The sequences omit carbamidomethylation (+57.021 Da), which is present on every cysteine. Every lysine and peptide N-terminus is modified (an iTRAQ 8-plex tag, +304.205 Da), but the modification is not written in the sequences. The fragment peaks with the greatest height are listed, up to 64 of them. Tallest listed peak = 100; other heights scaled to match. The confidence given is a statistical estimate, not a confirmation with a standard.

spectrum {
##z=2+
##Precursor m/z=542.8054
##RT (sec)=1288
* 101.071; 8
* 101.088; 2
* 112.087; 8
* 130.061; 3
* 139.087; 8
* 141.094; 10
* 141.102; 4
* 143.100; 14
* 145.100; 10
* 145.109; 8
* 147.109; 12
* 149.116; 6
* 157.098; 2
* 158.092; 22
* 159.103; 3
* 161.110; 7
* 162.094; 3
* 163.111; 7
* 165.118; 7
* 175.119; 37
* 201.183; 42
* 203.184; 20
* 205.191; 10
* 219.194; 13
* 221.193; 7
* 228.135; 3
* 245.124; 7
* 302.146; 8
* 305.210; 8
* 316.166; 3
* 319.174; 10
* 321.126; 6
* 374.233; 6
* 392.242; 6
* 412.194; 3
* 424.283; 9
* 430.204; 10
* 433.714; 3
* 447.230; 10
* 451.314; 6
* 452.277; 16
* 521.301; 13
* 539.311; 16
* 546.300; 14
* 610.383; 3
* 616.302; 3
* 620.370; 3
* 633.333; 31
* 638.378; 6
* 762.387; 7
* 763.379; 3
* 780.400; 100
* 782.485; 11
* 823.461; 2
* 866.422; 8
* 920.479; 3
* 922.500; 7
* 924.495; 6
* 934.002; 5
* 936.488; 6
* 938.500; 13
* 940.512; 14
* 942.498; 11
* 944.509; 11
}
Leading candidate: FSVQGSR
Est. probability: 99%
PTMs: only the fixed ones
Elemental formula: C40[13C]7H77N14[15N]O14
Precursor error: -1.6 ppm
Backbone bonds with an ion: 6 of 6
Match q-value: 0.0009
Taxon: Homo sapiens
Residues whose order the peaks leave open: none
Annotation:
101.071 → immonium Q
112.087 → immonium R-NH3
158.092 → y1-NH3
175.119 → y1
245.124 → y2-NH3
302.146 → y3-NH3
305.210 → intact tag
319.174 → y3
424.283 → a1
430.204 → y4-NH3
447.230 → y4
452.277 → b1
521.301 → b2-H2O
539.311 → b2
546.300 → y5
610.383 → a3
616.302 → y6-NH3
620.370 → b3-H2O
633.333 → y6
638.378 → b3
823.461 → b5

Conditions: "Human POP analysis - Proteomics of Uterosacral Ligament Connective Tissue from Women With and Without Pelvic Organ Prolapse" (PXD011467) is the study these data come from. Species of origin: Homo sapiens. Recorded for this sample: material: uterosacral ligament connective tissue. Digestion protease: trypsin. Instrument | Q Exactive.